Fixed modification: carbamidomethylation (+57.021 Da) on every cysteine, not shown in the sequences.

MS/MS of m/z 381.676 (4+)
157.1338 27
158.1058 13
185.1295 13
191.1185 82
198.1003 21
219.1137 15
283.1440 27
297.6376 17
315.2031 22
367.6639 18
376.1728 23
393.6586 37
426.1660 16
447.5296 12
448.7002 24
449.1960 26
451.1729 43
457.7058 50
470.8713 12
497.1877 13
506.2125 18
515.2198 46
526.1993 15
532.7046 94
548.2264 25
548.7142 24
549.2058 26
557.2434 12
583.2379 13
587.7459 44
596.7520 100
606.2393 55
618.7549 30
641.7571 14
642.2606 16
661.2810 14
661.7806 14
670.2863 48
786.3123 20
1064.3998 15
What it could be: no peptide assigned
Measured neutral mass: 1522.675 Da

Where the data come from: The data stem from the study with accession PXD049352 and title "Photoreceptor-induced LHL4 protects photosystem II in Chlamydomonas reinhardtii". Material from Chlamydomonas reinhardtii was analysed. The digest was prepared with trypsin. The spectra were recorded on Orbitrap Exploris 480.